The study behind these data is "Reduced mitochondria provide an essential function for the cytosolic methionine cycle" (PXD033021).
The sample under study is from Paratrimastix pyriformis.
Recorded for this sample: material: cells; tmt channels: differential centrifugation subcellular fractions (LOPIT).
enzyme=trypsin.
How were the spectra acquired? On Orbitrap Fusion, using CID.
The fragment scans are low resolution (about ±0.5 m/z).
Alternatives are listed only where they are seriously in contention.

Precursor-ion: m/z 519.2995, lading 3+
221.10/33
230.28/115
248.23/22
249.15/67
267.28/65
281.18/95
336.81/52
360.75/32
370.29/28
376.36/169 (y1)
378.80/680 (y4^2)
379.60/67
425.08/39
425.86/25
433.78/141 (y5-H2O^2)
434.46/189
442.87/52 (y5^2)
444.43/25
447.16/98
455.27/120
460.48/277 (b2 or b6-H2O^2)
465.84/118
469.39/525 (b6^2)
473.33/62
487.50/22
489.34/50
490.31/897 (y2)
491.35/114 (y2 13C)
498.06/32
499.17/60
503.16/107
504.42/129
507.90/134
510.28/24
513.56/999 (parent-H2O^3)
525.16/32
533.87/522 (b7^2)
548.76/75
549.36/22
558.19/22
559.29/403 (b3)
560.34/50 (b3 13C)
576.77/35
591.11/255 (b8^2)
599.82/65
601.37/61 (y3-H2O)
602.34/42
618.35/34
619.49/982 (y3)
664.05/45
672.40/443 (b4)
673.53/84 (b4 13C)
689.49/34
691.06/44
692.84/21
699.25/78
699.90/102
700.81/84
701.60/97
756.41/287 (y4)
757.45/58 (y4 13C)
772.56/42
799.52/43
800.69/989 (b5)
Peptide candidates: {"(+229.16)-TEVIQHENK(+229.16)": "99%"}
Modified residues: a TMT 6/10/11-plex tag on the N-terminus and a TMT 6/10/11-plex tag on K9; Elemental formula: C62[13C]8H116N16[15N]2O21; Theoretical neutral mass: 1554.8772 Da; Precursor mass error: -0.3 ppm; Intensity explained: 75%; Bond coverage: 6 of 8; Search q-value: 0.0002; Protein match: Cornichon (PAPYR_3389, A0ABQ8UNJ4); Organism: Paratrimastix pyriformis; Neutral mass: 1554.877 Da; Order not shown by the fragments: T1-V3